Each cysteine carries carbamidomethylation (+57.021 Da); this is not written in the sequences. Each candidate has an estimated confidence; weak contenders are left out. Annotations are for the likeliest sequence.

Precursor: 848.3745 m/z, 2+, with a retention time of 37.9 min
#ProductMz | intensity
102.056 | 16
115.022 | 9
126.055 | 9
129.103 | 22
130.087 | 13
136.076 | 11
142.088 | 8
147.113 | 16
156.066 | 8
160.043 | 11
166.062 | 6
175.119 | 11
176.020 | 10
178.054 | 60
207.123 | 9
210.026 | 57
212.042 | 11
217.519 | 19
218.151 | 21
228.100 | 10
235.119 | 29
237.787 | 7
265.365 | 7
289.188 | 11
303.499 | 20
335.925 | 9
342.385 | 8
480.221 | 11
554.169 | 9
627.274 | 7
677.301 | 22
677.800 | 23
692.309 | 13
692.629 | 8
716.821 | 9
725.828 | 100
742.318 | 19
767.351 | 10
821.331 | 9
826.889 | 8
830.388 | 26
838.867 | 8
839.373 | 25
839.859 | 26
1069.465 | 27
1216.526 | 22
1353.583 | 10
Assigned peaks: y12++ (725.83); int(PH) (235.12); y9+ (1069.47); prec-NH3++ (839.86); prec-H2O++ (839.37); y11++ M+1 (677.80); y10+ (1216.53); y11++ (677.30); y1-H2O+ (129.10); y2+ (218.15); b7+ (742.32); y1+ (147.11); immonium E (102.06); y1-NH3+ (130.09); y6+ (692.31); immonium Y (136.08); y3+ (289.19); b5+ (480.22); y13-H2O++ (767.35); y11+ (1353.58); b3-H2O+ (228.10); int(PH-CO) (207.12); y12-H2O++ (716.82)
Peptide call: GSTPHFDYVCNEAAK
Match probability: 99%
Mods: only the fixed ones | Elemental formula: C73H106N20O25S | Mass error: -0.8 ppm | Matched intensity: 58% | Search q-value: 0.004 | Protein: 6,7-dimethyl-8-ribityllumazine synthase (ribE, A0ABT6THV8) | Protein positions: 85-99 | Order taken from the database: G1-T3, Y8-V9, C10-E12

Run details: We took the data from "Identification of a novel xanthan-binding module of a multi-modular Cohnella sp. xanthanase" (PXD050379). The sample was sourced from Cohnella sp. Sample conditions: strain: 56 VKM B-36720; genome: JAZDQE000000000; material: culture supernatant (secretome); extract: in-gel tryptic digest. Digest: trypsin. Run on Q Exactive HF, fragmented with HCD.